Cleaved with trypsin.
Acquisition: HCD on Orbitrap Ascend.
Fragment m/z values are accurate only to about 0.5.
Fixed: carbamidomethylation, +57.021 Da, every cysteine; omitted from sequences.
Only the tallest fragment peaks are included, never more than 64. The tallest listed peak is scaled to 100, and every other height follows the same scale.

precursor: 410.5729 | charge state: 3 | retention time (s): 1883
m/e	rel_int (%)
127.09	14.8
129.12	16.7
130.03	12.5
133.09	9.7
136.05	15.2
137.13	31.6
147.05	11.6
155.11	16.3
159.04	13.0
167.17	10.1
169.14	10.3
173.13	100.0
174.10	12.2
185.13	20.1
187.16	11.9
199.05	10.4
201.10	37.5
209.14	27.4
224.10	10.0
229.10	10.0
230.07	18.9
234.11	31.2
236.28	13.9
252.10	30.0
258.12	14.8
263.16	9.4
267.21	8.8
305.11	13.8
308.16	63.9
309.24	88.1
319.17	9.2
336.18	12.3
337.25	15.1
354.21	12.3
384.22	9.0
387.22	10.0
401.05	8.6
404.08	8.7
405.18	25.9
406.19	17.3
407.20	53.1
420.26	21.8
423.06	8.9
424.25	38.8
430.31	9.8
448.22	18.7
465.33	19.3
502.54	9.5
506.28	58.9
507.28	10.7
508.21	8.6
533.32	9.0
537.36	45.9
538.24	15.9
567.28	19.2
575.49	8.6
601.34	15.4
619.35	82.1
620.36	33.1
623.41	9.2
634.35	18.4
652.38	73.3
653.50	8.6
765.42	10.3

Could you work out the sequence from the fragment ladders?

In neutral form, the 3+ precursor at m/z 410.5729 has a mass of 1228.697 Da.

Reading from the C-terminal end, the y series starts at water plus a proton (19.018):
y ion 155.11: +136.09 = an unresolved gap
y ion 309.24: +154.13 = tentatively G + P, order unknown
y ion 424.25: +115.01 = D
y ion 537.36: +113.11 = L/I
y ion 652.38: +115.02 = D
y ion 765.42: +113.04 = L/I
Taking the last y ion from MH+ leaves 464.28 = an unresolved gap

Beginning at a proton (1.007), read the b ions from the N-terminus:
b ion 236.28: +235.27 = an unresolved gap
b ion 337.25: +100.97 = T
b ion 465.33: +128.08 = K/Q

Partial sequence: <gap 235.27>T(K/Q)LDLD<gap 154.13><gap 136.09>. Each L may be isoleucine.

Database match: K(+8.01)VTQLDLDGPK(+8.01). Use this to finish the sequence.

K(+8.01)V accounts for the 235.27 gap (calc. 235.178).
GP accounts for the 154.13 gap (calc. 154.074).
K(+8.01) accounts for the 136.09 gap (calc. 136.109).
Its calculated mass is 1228.700 Da, and the precursor gives 1228.697.

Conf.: 99%
Assigned peaks: 137.13 = y1-H2O, 155.11 = y1, 169.14 = b3++, 234.11 = y2-H2O, 236.28 = b2, 309.24 = y3, 337.25 = b3, 407.20 = y4-NH3, 424.25 = y4, 465.33 = b4, 537.36 = y5, 538.24 = y5 13C, 652.38 = y6, 653.50 = y6 13C, 765.42 = y7